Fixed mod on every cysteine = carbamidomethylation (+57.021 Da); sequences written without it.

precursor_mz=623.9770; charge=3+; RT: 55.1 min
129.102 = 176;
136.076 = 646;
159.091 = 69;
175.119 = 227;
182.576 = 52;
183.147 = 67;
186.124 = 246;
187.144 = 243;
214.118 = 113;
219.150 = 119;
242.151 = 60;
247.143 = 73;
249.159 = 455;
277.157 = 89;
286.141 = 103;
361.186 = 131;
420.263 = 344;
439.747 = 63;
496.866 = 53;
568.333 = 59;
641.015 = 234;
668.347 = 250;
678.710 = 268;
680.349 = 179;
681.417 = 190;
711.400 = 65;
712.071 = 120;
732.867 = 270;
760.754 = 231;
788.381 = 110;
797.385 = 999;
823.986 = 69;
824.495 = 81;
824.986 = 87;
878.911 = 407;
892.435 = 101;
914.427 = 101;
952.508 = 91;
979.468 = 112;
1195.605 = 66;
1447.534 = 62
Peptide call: LYEESIRSPDTFWAR, near certain, 99%
Formula: C85H124N22O26; Precursor mass error: +1.8 ppm; Intensity explained: 52%; Bonds covered: 8 of 14; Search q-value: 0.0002; From protein: Acetyl-coenzyme A synthetase (ASPBRDRAFT_43884, A0A1L9UH34); Location: 48-62; Measured neutral mass: 1868.909 Da; Residues the ladder does not order: S5-R7, P9-D10, T11-A14
Annotated peaks: y13++ at 797.385; immonium Y at 136.076; a2 at 249.159; y14++ at 878.911; y12++ at 732.867; y11++ at 668.347; y1 at 175.119; y5 at 680.349; y8 at 979.468; y13-H2O++ at 788.381; y7 at 892.435; b2 at 277.157; immonium W at 159.091

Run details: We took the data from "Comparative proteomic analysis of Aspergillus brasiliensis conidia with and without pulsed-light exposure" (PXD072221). Sampled organism(s): Aspergillus brasiliensis CBS 101740. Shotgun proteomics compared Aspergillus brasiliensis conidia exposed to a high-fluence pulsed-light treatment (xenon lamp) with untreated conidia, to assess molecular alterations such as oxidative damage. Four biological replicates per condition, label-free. Conditions of this sample: strain: CBS 101740; material: conidia; treatment: untreated control; dose: 0 J/cm2. Cleavage enzyme: trypsin. Mass spectrometer: Q Exactive HF.